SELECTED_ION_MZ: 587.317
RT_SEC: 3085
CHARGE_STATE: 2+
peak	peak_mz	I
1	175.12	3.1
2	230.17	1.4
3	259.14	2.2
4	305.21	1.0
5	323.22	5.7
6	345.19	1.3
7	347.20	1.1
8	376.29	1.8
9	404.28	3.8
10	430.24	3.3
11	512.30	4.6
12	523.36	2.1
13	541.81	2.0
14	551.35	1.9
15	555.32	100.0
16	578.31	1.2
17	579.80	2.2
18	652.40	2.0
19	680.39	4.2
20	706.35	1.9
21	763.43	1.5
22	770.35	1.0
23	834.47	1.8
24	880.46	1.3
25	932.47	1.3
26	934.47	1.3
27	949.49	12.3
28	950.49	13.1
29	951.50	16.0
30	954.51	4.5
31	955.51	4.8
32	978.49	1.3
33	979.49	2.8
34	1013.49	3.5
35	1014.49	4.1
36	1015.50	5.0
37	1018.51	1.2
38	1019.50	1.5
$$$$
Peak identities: {"y1": 175.12, "y2-NH3": 259.14, "intact tag": 305.21, "y3": 347.20, "a1": 376.29, "b1": 404.28, "y4-CH4SO": 430.24, "a2": 523.36, "b2": 551.35, "prec-CH4SO^2+": 555.32, "prec-H2O^2+": 578.31, "a3": 652.40, "b3": 680.39, "y6-CH4SO": 706.35, "b4-CH4SO": 763.43, "y6": 770.35, "b5-CH4SO": 834.47, "b5-H2O": 880.46}
Candidates, best first:
- [+304.2071]-VFEM[+15.9949]ATR | 60%

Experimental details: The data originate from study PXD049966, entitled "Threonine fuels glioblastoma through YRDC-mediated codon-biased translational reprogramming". Taxon: Homo sapiens. Sample conditions: strain: GSC456; material: glioblastoma stem cells; health: glioblastoma; fraction: 04. The protein sample was treated with trypsin for digestion. Note that the data were acquired on Orbitrap Fusion Lumos with HCD fragmentation.